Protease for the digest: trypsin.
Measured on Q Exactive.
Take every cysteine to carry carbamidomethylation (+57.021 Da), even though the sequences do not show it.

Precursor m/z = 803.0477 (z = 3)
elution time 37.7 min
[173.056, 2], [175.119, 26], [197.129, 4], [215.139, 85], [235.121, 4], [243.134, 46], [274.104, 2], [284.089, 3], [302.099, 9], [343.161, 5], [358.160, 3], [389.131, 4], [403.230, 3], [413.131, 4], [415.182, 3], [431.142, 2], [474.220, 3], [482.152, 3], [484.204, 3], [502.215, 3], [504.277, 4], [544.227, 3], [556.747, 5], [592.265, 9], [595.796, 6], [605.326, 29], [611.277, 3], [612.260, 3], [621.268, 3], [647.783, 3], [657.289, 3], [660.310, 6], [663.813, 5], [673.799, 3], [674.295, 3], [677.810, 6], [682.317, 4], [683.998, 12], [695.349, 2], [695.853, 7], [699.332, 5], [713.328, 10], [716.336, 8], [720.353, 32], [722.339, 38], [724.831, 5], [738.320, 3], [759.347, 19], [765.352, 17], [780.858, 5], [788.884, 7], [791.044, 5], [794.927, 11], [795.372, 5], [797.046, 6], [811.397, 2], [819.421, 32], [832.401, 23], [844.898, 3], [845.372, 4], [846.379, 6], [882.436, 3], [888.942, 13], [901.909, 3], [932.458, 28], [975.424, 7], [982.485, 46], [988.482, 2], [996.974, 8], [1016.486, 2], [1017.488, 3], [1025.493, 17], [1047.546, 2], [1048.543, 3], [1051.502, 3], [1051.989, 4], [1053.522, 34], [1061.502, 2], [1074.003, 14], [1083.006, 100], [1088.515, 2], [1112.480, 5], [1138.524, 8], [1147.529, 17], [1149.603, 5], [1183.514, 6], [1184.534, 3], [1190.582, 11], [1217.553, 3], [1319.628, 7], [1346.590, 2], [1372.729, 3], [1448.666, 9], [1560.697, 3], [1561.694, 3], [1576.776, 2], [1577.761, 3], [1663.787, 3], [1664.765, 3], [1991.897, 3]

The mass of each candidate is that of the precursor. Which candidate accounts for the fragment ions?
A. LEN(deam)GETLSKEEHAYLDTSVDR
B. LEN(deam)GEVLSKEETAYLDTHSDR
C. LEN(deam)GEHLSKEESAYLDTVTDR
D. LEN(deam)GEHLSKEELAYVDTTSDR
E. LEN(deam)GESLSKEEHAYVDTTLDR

LEN(deam)GESLSKEEHAYVDTTLDR, candidate E.

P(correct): 99%
Labelled peaks: {"y1": 175.119, "y3": 403.230, "y4": 504.277, "y5": 605.326, "y6": 720.353, "y7": 819.421, "y8": 982.485, "y9": 1053.522, "y10": 1190.582, "y10^2+": 595.796, "y11": 1319.628, "y11^2+": 660.310, "y12": 1448.666, "y12^2+": 724.831, "y13^2+": 788.884, "y14": 1663.787, "y14^2+": 832.401, "y15^2+": 888.942, "y16^2+": 932.458, "y17^2+": 996.974, "y18^2+": 1025.493, "y18^3+": 683.998, "y19^2+": 1083.006, "y19^3+": 722.339, "y20^2+": 1147.529, "y20^3+": 765.352, "b2": 243.134, "b3": 358.160, "b4": 415.182, "b5": 544.227, "b10": 1088.515, "b11": 1217.553, "b12^2+": 677.810, "b13^2+": 713.328, "b16^2+": 901.909, "y18-H2O^2+": 1016.486, "y19-H2O^2+": 1074.003, "y20-H2O^2+": 1138.524, "a2": 215.139, "precursor-H2O^3+": 797.046, "int. N(deam)G": 173.056, "int. GES": 274.104, "int. EN(deam)G-H2O": 284.089, "int. EN(deam)G": 302.099, "int. N(deam)GES": 389.131, "int. EN(deam)GE": 431.142, "int. SKEE": 474.220, "y14 isotope": 1664.765}